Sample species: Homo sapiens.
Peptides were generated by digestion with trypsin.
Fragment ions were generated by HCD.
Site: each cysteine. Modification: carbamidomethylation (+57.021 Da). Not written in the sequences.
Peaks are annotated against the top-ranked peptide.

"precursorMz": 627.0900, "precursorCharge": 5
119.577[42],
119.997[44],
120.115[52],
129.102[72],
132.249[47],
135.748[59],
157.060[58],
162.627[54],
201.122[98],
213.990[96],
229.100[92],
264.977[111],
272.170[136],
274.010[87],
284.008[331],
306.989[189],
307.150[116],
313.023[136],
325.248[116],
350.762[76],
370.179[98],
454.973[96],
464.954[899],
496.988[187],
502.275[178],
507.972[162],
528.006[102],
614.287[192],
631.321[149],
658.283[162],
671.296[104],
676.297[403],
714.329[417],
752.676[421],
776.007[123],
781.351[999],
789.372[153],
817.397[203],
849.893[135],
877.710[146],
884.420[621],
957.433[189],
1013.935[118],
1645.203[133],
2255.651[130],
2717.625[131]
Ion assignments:
  272.17 y(2)
  502.28 y(4)
  631.32 y(5)
  817.40 y(6)
  781.35 y(19)+++
  676.30 b(6)
  789.37 b(7)
  614.29 y(5)-NH3
  658.28 b(6)-H2O
Rank 1: AKEEMSLSDLNSQDRVDHEEWEMVPR isolated at M+1
Chance of being right: 60%
Alternatives: something unlisted (confidence 40%)
Precursor neutral mass: 3130.414 Da (M+1 peak)